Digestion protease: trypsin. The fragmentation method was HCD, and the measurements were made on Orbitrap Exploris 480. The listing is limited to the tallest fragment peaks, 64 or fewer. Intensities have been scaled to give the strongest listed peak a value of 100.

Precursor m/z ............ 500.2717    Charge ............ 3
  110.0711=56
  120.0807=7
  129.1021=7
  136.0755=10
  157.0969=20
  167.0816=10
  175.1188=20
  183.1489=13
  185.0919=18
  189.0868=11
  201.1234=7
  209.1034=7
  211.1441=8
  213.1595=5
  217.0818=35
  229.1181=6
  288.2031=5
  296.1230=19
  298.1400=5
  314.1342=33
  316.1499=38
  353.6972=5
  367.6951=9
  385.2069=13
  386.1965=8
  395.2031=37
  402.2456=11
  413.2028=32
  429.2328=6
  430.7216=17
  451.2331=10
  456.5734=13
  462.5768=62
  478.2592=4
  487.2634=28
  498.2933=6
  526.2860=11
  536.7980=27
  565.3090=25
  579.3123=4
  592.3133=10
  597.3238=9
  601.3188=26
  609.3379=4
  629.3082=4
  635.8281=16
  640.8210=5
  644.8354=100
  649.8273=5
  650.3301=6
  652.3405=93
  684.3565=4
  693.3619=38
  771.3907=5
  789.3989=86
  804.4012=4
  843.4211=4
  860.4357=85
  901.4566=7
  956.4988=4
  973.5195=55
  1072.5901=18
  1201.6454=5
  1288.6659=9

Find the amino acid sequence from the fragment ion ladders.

Taking the precursor at m/z 500.2717 with its charge of 3+, we get a neutral mass of 1497.793 Da.

y series | from C-terminus | start H2O + H+ (19.018):
y1 175.1188: +156.1010 = R
y2 288.2031: +113.0843 = L/I
y3 402.2456: +114.0425 = N
y4 565.3090: +163.0634 = Y
y5 652.3405: +87.0315 = S
y6 789.3989: +137.0584 = H
y7 860.4357: +71.0368 = A
y8 973.5195: +113.0838 = L/I
y9 1072.5901: +99.0706 = V
y11 1288.6659: +216.0758 = possibly D + T, or E + S (order not shown)
MH+ exceeds the last y ion by 210.13, corresponding to possibly L/I + P (order not shown)

For the b series, read from the N-terminus and start from a proton (1.007):
b2 211.1441: +210.1368 = possibly L/I + P (order not shown)
b? 526.2860: +315.1419 = possibly E + W (order not shown)

From these steps alone: [gap 210.1368][gap 216.0758]VLAHSYNLR. Mass does not tell L from I, so L stands for either.

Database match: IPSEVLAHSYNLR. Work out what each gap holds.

IP accounts for the 210.1368 gap (calc. 210.137).
SE accounts for the 216.0758 gap (calc. 216.075).
The whole peptide comes to 1497.794 Da, against 1497.793 measured.

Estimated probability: 0.99
Explained peaks: H immonium = 110.0711, Y immonium = 136.0755, internal PS-CO = 157.0969, internal PS-H2O = 167.0816, y1 = 175.1188, a2 = 183.1489, internal PS = 185.0919, internal SE-CO = 189.0868, internal EV-CO = 201.1234, internal AH = 209.1034, b2 = 211.1441, internal VL = 213.1595, internal SE = 217.0818, internal EV = 229.1181, y2 = 288.2031, internal PSE-H2O = 296.1230, internal SEV-H2O = 298.1400, internal PSE = 314.1342, internal SEV = 316.1499, y6-H2O++ = 386.1965, y6++ = 395.2031, y3 = 402.2456, internal PSEV = 413.2028, internal SEVL = 429.2328, y7++ = 430.7216, y12+++ = 462.5768, y8-H2O++ = 478.2592, y8++ = 487.2634, a5 = 498.2933, b5 = 526.2860, y9++ = 536.7980, y4 = 565.3090, y10-H2O++ = 592.3133, internal PSEVLA = 597.3238, y10++ = 601.3188, y11-H2O++ = 635.8281, y11++ = 644.8354, y5 = 652.3405, y12-H2O++ = 684.3565, y12++ = 693.3619, y6-H2O = 771.3907, y6 = 789.3989, y7 = 860.4357, y8-NH3 = 956.4988, y8 = 973.5195, y9 = 1072.5901, y11 = 1288.6659